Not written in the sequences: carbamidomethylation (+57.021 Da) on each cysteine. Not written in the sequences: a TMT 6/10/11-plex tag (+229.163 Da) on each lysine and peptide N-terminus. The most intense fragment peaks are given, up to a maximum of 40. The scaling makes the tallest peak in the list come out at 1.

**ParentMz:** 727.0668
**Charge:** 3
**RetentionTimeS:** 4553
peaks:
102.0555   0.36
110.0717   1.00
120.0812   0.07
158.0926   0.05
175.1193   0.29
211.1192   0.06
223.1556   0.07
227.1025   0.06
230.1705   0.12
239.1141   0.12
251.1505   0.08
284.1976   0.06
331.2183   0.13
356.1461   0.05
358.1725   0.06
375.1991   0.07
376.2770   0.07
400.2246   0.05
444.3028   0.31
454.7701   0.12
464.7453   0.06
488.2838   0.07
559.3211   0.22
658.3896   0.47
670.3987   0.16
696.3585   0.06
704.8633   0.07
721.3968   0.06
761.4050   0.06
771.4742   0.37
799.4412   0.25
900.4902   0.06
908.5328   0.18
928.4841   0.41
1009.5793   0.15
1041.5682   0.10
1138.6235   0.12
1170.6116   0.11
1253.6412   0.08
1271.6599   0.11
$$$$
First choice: TLPEEEIETHLVAIAER
Match confidence: firm, 99%
Mass error: +2.3 ppm | Share of listed intensity explained: 95% | Backbone bonds with an ion: 14 of 16 | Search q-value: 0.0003 | Taxon: Oreochromis niloticus
Assignments: 175.12: y1; 375.20: y3; 488.28: y4; 559.32: y5; 658.39: y6; 771.47: y7; 908.53: y8; 454.77: y8 2+; 1009.58: y9; 1138.62: y10; 331.22: b1; 444.30: b2; 670.40: b4; 799.44: b5; 928.48: b6; 1041.57: b7; 1170.61: b8; 1271.66: b9; 704.86: b10 2+; 761.41: b11 2+; 158.09: y1-NH3; 358.17: y3-NH3; 1253.64: b9-H2O; 900.49: a6; 721.40: precursor-NH3 3+; 211.12: internal TH-CO; 223.16: internal HL-CO; 227.10: internal PE; 239.11: internal TH; 251.15: internal HL; 284.20: internal LVA; 356.15: internal PEE; 102.06: immonium E; 110.07: immonium H; 230.17: intact tag

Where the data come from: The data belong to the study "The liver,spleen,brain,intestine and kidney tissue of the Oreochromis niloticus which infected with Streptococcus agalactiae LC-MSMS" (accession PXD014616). Organism of origin: Oreochromis niloticus niloticus. Sample details: fraction: 5. Protease used: trypsin. Measured on Q Exactive (HCD).